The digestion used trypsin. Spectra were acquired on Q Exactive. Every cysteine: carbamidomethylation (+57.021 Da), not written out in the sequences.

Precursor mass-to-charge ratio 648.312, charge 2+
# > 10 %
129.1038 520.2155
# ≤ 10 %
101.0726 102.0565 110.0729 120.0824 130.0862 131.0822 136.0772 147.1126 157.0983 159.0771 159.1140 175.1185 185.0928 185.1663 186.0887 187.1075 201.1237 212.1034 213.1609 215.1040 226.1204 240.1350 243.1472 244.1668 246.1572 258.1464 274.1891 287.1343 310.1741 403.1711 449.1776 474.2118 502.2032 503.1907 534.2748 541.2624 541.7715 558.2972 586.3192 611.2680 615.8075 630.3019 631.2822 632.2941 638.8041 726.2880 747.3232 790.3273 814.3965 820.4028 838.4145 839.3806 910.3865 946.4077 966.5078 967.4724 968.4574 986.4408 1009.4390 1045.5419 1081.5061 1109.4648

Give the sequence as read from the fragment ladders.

The precursor ion at m/z 648.312 carries charge 2+, so its neutral mass is 1294.609 Da.

The y series goes from the C-terminus, and its starting value is water plus a proton (19.018):
y1 147.1126: +128.0948 = K
y2 310.1741: +163.0615 = Y
y? 611.2680: +301.0939 = a gap that may be D + W (this step gives no order)
y? 726.2880: +115.0200 = D
y? 839.3806: +113.0926 = L/I
y? 967.4724: +128.0918 = K
y? 1081.5061: +114.0337 = N
From: last y ion; to: whole peptide (MH+); difference: 214.11 = a gap that may be D + V (this step gives no order)

b ladder as read from the N-terminus, with a proton (1.007) as the base:
b2 215.1040: +214.0967 = a gap that may be D + V (this step gives no order)
b? 814.3965: +599.2925 = a gap (residues unknown)
b? 986.4408: +172.0443 = a gap that may be D + G (this step gives no order)
What remains between the final b ion and the whole peptide (MH+, less water)? 291.17 = a gap that may be K + Y (this step gives no order)

Across the two ladders, b 814.3965 to the complement of y 611.2680: 129.04 = E

Together the steps give <214.0967>NKLDE<172.0443>YK, with each open stretch written as its mass. Mass does not tell L from I, so L stands for either.

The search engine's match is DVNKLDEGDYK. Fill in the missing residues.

214.0967: DV, 214.095 by calculation
172.0443: GD, 172.048 by calculation
Its calculated mass is 1294.604 Da, and the precursor gives 1294.609.

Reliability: secure
Marked peaks: y1-H2O (129.1038), imm(Y) (136.0772), y1 (147.1126), a2 (187.1075), y2 (310.1741), y1-NH3 (130.0862), y7 (839.3806), y6 (726.2880), y8 (967.4724), y9 (1081.5061), imm(E) (102.0565), y5 (611.2680), y9 2+ (541.2624), b2 (215.1040), b9 (986.4408), b7 (814.3965)